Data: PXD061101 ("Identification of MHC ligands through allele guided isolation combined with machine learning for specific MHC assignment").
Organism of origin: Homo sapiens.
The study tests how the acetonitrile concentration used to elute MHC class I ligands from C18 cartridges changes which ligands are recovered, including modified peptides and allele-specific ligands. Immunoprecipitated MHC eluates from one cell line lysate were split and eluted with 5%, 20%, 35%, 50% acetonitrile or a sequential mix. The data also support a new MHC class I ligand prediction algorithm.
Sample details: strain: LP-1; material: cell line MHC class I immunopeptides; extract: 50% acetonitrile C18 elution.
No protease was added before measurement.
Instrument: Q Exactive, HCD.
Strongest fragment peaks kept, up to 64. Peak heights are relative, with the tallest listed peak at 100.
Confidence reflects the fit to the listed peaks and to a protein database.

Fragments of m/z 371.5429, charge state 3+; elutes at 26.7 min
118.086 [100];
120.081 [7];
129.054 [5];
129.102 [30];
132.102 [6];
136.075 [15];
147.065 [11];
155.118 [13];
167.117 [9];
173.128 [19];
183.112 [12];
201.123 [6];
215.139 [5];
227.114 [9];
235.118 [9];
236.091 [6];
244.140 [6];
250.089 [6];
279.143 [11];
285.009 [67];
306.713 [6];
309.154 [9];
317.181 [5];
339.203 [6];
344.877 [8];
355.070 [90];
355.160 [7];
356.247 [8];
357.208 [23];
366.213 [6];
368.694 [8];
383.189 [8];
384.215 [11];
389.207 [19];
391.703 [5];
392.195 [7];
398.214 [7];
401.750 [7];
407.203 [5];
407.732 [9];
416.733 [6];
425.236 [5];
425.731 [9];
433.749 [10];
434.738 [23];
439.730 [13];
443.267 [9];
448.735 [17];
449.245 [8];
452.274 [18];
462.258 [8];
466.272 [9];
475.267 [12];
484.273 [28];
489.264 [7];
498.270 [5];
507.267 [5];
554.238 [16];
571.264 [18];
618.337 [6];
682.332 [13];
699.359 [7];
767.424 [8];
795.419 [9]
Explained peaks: 118.086 [y1]; 136.075 [imm(Y)]; 227.114 [b2-17]; 244.140 [b2]; 389.207 [b6-18(2+)]; 398.214 [b6(2+)]; 407.203 [b3]; 439.730 [b7-18(2+)]; 448.735 [b7(2+)]; 489.264 [b8-18(2+)]; 498.270 [b8(2+)]; 554.238 [b4]; 618.337 [b5-64]; 682.332 [b5]; 767.424 [a6]; 795.419 [b6]
Shortlist:
1. SRYM[Oxidation]KLTVV: 99%
Modified residues: oxidation on M4
Calculated mass: 1111.6060 Da
Mass error: +0.8 ppm
Bonds covered: 7 of 8
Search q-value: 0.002
Protein: Protein transport protein Sec24C (SEC24C, P53992)
Location: 1044-1052
Measured neutral mass: 1111.607 Da
Residues the ladder does not order: S1-R2